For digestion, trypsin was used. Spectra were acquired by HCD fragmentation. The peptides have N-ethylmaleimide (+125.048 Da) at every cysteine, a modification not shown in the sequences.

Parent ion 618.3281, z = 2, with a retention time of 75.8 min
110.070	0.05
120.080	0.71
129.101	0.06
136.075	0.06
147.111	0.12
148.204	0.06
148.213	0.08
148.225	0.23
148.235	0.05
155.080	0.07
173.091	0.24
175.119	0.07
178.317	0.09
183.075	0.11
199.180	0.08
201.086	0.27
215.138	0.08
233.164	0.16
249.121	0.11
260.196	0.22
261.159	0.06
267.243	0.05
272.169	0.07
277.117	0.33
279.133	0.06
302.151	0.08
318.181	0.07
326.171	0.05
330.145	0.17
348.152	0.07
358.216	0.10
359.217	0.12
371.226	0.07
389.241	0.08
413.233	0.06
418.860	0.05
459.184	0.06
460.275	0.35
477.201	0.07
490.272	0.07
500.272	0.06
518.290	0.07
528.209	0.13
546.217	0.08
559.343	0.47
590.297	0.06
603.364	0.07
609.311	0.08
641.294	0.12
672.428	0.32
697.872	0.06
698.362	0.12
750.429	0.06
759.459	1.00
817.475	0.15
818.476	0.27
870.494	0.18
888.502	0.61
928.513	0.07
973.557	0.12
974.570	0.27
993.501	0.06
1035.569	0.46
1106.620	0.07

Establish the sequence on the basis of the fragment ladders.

Precursor m/z 618.3281, charge 2+, neutral mass 1234.642 Da.

Stepping through the y ions from the C-terminus, beginning from water plus a proton (19.018):
y1 147.111: +128.093 = K
y2 260.196: +113.085 = L/I
y3 389.241: +129.045 = E
y4 460.275: +71.034 = A
y5 559.343: +99.068 = V
y6 672.428: +113.085 = L/I
y7 759.459: +87.031 = S
y8 888.502: +129.043 = E
y9 1035.569: +147.067 = F
y10 1106.620: +71.051 = A
MH+ exceeds the last y ion by 129.03, corresponding to E

Series: b; read from: N-terminus; start: a proton (1.007):
b2 201.086: +200.079 = a gap (could be A + E, in either order)
b3 348.152: +147.066 = F
b4 477.201: +129.049 = E

For the matched peptide, EAFESIVAELK, the calculated mass is 1234.645 Da. The masses do not tell L from I, so that choice is not read from the ladders.

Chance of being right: 0.99
What each peak is: imm(F) = 120.080, y1-H2O = 129.101, y1 = 147.111, a2 = 173.091, b2-H2O = 183.075, b2 = 201.086, internal FE-CO = 249.121, y2 = 260.196, internal FE = 277.117, b3-H2O = 330.145, b3 = 348.152, y3-H2O = 371.226, y3 = 389.241, b4-H2O = 459.184, y4 = 460.275, b4 = 477.201, y9 2+ = 518.290, b5-H2O = 546.217, y5 = 559.343, y6 = 672.428, y7 = 759.459, y8-H2O = 870.494, y8 = 888.502, y9 = 1035.569, y10 = 1106.620